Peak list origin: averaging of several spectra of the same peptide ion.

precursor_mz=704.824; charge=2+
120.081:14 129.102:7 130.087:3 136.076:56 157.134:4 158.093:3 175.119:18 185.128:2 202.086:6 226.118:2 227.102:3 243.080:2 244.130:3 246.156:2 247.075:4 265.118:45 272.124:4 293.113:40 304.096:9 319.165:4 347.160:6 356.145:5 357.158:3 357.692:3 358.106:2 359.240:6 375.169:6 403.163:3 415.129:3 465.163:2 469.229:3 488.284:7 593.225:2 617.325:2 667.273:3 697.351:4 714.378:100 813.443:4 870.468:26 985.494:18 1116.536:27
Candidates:
#1 YEMDGVPEELAR: 99%
Modifications: none; Molecular formula: C60H93N15O22S; Backbone bonds with an ion: 10 of 11; Protein: Large ribosomal subunit protein uL16 (rplP, P0ADY7); Species: Escherichia coli
Matched peaks: [(136.08, "immonium Y"), (157.13, "LA-CO internal"), (158.09, "y1-NH3+"), (175.12, "y1+"), (185.13, "LA internal"), (227.10, "PE internal"), (246.16, "y2+"), (247.08, "MD internal"), (265.12, "a2+"), (272.12, "DGV internal"), (293.11, "b2+"), (304.10, "MDG internal"), (356.15, "PEE internal"), (357.69, "y6++"), (359.24, "y3+"), (403.16, "MDGV internal"), (469.23, "PEEL internal"), (488.28, "y4+"), (617.33, "y5+"), (697.35, "y6-NH3+"), (714.38, "y6+"), (813.44, "y7+"), (870.47, "y8+"), (985.49, "y9+"), (1116.54, "y10+")]

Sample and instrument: In terms of species, the sample is from Escherichia coli. Fragmentation method: HCD.